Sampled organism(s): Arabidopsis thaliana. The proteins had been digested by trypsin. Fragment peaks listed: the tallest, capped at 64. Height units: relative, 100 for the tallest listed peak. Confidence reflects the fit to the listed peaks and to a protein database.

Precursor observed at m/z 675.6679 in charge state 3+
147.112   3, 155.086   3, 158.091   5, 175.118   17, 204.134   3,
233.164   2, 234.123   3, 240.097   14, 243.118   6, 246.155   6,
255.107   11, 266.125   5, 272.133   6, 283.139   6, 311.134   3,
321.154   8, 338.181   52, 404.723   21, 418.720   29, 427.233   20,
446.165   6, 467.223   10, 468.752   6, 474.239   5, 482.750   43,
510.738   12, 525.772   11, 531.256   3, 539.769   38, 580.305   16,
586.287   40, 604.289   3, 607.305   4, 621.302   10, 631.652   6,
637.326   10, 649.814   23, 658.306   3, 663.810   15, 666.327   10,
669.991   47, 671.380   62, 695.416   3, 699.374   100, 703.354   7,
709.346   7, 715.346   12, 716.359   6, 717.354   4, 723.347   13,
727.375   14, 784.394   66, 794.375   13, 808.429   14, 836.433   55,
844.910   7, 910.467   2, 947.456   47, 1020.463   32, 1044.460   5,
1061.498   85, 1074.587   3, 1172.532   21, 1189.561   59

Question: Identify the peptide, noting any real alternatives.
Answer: DRVTNLHQNYGFIEYR, 99%

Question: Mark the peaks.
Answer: 699.374 is b6; 1061.498 is y8; 784.394 is y6; 671.380 is a6; 1189.561 is y9; 836.433 is b7; 338.181 is y2; 669.991 is p-NH3^3; 947.456 is y7; 482.750 is b8^2; 586.287 is b5; 539.769 is b9^2; 418.720 is b7^2; 649.814 is b11^2; 1172.532 is y9-NH3; 175.118 is y1; 580.305 is y4; 663.810 is y10^2; 727.375 is y5; 723.347 is b12^2; 255.107 is b2-NH3; 467.223 is y3; 637.326 is y15^3; 621.302 is b10^2; 321.154 is y2-NH3; 272.133 is b2; 158.091 is y1-NH3; 266.125 is int. HQ; 531.256 is y8^2